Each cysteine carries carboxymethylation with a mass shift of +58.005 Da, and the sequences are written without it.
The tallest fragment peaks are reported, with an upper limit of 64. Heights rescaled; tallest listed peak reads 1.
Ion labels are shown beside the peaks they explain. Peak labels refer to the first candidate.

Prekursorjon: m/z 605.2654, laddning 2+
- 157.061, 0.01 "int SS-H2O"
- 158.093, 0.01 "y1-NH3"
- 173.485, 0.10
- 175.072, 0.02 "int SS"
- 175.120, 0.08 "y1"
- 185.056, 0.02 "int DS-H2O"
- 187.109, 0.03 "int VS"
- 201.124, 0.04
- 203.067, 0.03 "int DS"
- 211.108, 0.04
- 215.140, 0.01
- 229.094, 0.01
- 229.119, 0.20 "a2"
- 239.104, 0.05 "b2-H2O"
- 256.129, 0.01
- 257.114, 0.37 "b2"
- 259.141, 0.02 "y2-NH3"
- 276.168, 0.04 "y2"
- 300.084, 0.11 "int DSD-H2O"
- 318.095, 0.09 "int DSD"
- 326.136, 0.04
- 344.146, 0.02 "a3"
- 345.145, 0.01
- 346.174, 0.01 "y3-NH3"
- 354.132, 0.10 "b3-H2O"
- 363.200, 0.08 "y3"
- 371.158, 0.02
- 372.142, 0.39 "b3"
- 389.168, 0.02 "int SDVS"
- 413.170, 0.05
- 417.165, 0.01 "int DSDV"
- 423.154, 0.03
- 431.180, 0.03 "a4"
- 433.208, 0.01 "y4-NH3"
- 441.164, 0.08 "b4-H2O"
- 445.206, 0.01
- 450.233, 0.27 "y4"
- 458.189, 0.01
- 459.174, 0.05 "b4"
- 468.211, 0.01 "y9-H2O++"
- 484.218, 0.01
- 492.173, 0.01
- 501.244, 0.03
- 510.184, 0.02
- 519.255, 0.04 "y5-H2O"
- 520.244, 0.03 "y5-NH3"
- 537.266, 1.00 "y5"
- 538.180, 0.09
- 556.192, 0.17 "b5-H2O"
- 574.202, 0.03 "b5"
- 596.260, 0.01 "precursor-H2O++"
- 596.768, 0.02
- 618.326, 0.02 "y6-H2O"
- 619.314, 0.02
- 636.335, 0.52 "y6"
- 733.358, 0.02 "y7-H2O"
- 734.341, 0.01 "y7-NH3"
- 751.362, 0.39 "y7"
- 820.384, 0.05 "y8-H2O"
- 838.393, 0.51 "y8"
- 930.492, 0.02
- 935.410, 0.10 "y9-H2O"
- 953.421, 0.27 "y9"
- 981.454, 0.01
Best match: (fo)-DLDSDVSSSTR (0.85)
Formula: C46H76N14O24
Precursor error: +0.5 ppm
Cleavages seen: 9 of 10
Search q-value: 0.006
Observed mass: 1208.516 Da
Order not shown by the fragments: D1-L2

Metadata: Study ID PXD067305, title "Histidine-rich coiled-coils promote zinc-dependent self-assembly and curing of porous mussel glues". In terms of species, the sample is from Mytilus edulis. The study examines a histidine-rich mussel foot protein (mefp-12) and its role in zinc-dependent assembly and curing of mussel adhesive plaques. Gel bands of mussel glue proteins were analysed by proteomics to identify proteins. The peptides result from digestion with trypsin. Source instrument: Orbitrap Fusion.